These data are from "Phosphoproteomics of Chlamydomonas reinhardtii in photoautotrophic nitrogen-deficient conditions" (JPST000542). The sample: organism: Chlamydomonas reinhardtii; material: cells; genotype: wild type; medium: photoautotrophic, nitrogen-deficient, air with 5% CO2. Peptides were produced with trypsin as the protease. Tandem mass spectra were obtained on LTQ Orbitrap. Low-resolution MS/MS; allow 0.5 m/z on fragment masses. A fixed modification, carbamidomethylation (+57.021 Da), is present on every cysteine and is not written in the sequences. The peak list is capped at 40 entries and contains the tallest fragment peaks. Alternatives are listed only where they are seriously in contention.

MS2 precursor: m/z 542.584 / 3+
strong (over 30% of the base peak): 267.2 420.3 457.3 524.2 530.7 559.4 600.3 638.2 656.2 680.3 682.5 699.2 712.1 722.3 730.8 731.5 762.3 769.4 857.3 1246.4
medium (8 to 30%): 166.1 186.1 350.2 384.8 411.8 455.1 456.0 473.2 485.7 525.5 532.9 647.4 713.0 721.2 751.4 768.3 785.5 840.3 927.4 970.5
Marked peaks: y1 +M(+15.99) at 166.1, y2 +T at 267.2, y5 +M(+15.99)EL at 656.2, y6 +I at 769.4, y7 +A at 840.3, y8 +S at 927.4, b2 +NA at 186.1, b6 at 600.3, b7 +V at 699.2, b7 2+ at 350.2, b9 +SA at 857.3, b10 +I at 970.5, b10 2+ at 485.7, b11 2+ +M(+15.99) at 559.4, b12 +E at 1246.4, b13 2+ +L at 680.3, b14 2+ +T at 730.8, y6-H2O at 751.4, b8-H2O at 768.3, b8-H2O 2+ at 384.8, b9-H2O 2+ at 420.3
Match: NAEGDIVSAIM(+15.99)ELTM(+15.99) - secure, 99%
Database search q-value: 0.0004 | Stretches of unproven order: N1-A2, E3-I6